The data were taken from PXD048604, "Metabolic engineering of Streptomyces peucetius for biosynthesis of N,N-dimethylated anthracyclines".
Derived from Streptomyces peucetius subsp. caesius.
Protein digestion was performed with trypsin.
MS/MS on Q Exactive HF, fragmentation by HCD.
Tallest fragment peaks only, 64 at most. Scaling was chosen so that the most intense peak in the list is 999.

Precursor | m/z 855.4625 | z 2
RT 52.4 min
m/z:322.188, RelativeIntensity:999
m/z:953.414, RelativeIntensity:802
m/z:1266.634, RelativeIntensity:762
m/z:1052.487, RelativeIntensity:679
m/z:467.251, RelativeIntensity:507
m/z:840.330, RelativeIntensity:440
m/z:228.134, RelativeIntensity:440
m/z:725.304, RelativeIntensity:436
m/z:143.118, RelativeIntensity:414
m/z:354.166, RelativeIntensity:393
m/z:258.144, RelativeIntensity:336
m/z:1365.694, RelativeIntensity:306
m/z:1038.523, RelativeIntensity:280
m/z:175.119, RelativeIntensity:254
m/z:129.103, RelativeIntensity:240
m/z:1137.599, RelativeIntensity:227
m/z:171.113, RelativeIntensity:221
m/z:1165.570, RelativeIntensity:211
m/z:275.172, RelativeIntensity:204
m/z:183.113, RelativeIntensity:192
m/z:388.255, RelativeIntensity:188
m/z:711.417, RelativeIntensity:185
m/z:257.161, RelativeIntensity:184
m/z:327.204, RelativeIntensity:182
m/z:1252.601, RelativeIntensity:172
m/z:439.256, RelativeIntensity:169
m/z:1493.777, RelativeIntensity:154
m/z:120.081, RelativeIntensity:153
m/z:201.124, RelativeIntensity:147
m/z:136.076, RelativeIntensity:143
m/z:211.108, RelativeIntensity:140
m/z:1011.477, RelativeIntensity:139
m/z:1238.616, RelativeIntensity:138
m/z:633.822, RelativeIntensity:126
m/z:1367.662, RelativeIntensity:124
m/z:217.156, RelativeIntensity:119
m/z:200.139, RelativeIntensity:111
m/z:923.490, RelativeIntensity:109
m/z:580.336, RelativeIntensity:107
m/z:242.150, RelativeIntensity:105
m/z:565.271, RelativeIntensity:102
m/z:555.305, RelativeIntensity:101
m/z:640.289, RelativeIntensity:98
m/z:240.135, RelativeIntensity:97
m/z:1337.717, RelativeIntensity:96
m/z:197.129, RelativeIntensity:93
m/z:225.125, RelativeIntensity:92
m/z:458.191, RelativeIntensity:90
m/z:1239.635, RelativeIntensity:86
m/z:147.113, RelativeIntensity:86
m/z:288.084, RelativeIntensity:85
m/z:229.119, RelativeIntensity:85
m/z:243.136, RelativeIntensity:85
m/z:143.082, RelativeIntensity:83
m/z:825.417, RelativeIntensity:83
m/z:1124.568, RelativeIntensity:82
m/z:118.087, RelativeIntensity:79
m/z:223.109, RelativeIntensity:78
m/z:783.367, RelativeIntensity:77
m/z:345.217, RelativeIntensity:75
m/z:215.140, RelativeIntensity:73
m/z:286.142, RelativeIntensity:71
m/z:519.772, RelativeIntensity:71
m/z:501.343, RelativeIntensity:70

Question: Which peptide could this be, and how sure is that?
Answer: AALGELRPDDVEVQVV - 0.99

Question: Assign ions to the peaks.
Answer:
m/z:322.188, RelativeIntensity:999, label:?
m/z:953.414, RelativeIntensity:802, label:?
m/z:1266.634, RelativeIntensity:762, label:b12
m/z:1052.487, RelativeIntensity:679, label:?
m/z:467.251, RelativeIntensity:507, label:?
m/z:840.330, RelativeIntensity:440, label:?
m/z:228.134, RelativeIntensity:440, label:?
m/z:725.304, RelativeIntensity:436, label:?
m/z:143.118, RelativeIntensity:414, label:?
m/z:354.166, RelativeIntensity:393, label:?
m/z:258.144, RelativeIntensity:336, label:?
m/z:1365.694, RelativeIntensity:306, label:b13
m/z:1038.523, RelativeIntensity:280, label:b10
m/z:175.119, RelativeIntensity:254, label:?
m/z:129.103, RelativeIntensity:240, label:?
m/z:1137.599, RelativeIntensity:227, label:b11
m/z:171.113, RelativeIntensity:221, label:?
m/z:1165.570, RelativeIntensity:211, label:?
m/z:275.172, RelativeIntensity:204, label:?
m/z:183.113, RelativeIntensity:192, label:?
m/z:388.255, RelativeIntensity:188, label:?
m/z:711.417, RelativeIntensity:185, label:b7
m/z:257.161, RelativeIntensity:184, label:?
m/z:327.204, RelativeIntensity:182, label:y3-H2O
m/z:1252.601, RelativeIntensity:172, label:?
m/z:439.256, RelativeIntensity:169, label:?
m/z:1493.777, RelativeIntensity:154, label:b14
m/z:120.081, RelativeIntensity:153, label:?
m/z:201.124, RelativeIntensity:147, label:?
m/z:136.076, RelativeIntensity:143, label:?
m/z:211.108, RelativeIntensity:140, label:?
m/z:1011.477, RelativeIntensity:139, label:?
m/z:1238.616, RelativeIntensity:138, label:?
m/z:633.822, RelativeIntensity:126, label:b12 2+
m/z:1367.662, RelativeIntensity:124, label:?
m/z:217.156, RelativeIntensity:119, label:y2
m/z:200.139, RelativeIntensity:111, label:?
m/z:923.490, RelativeIntensity:109, label:b9
m/z:580.336, RelativeIntensity:107, label:?
m/z:242.150, RelativeIntensity:105, label:ALG internal
m/z:565.271, RelativeIntensity:102, label:?
m/z:555.305, RelativeIntensity:101, label:b6
m/z:640.289, RelativeIntensity:98, label:?
m/z:240.135, RelativeIntensity:97, label:?
m/z:1337.717, RelativeIntensity:96, label:a13
m/z:197.129, RelativeIntensity:93, label:?
m/z:225.125, RelativeIntensity:92, label:?
m/z:458.191, RelativeIntensity:90, label:?
m/z:1239.635, RelativeIntensity:86, label:?
m/z:147.113, RelativeIntensity:86, label:?
m/z:288.084, RelativeIntensity:85, label:?
m/z:229.119, RelativeIntensity:85, label:?
m/z:243.136, RelativeIntensity:85, label:?
m/z:143.082, RelativeIntensity:83, label:b2
m/z:825.417, RelativeIntensity:83, label:?
m/z:1124.568, RelativeIntensity:82, label:?
m/z:118.087, RelativeIntensity:79, label:y1
m/z:223.109, RelativeIntensity:78, label:?
m/z:783.367, RelativeIntensity:77, label:?
m/z:345.217, RelativeIntensity:75, label:y3
m/z:215.140, RelativeIntensity:73, label:?
m/z:286.142, RelativeIntensity:71, label:?
m/z:519.772, RelativeIntensity:71, label:b10 2+
m/z:501.343, RelativeIntensity:70, label:?

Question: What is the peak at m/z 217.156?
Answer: Ion: y2. m/z: 217.156. Corresponds to the last 2 residues (VV), charge 1+.

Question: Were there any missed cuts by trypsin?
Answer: No missed cleavages.